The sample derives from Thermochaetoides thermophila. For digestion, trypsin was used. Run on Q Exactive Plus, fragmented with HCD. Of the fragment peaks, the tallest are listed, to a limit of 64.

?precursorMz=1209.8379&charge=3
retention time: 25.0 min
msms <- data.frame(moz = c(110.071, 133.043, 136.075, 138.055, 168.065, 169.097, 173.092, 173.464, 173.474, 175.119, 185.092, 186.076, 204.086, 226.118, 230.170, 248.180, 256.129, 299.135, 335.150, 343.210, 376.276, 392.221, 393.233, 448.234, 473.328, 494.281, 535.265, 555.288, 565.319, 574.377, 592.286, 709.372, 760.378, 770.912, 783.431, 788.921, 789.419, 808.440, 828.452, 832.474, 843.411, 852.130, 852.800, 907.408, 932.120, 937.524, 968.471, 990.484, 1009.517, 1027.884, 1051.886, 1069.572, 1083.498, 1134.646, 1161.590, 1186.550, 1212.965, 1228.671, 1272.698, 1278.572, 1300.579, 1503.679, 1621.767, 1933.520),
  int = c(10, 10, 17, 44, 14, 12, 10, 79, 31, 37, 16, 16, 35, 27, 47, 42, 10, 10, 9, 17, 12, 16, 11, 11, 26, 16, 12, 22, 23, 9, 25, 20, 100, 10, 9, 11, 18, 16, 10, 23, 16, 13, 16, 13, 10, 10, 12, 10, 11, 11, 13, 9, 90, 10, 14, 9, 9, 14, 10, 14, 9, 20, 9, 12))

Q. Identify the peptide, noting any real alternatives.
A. [+229.1629]-YTAGSVC[+57.0215]DPSNEEC[+57.0215]C[+57.0215]TPQC[+57.0215]QFM[+15.9949]PAGSIC[+57.0215]R
Probability correct: 99%
Also possible: none found

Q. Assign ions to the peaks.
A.
760.378 y(7)
1083.498 b(8)
230.170 whole tag
175.119 y(1)
226.118 int. PAG
592.286 y(5)
565.319 b(3)
1503.679 y(13)-64
709.372 b(5)
136.075 immonium Y
808.440 b(6)
843.411 y(8)-64
494.281 b(2)
1278.572 y(11)-64
907.408 y(8)
535.265 y(4)
968.471 b(7)
393.233 b(1)
448.234 y(3)
299.135 int. PSN
990.484 y(9)-64
133.043 immonium C(cam)
335.150 y(2)

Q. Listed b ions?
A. b1, b2, b3, b5, b6, b7 and b8.

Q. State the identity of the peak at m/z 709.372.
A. That peak, m/z 709.372, is b(5): the first 5 residues (YTAGS), charge 1+.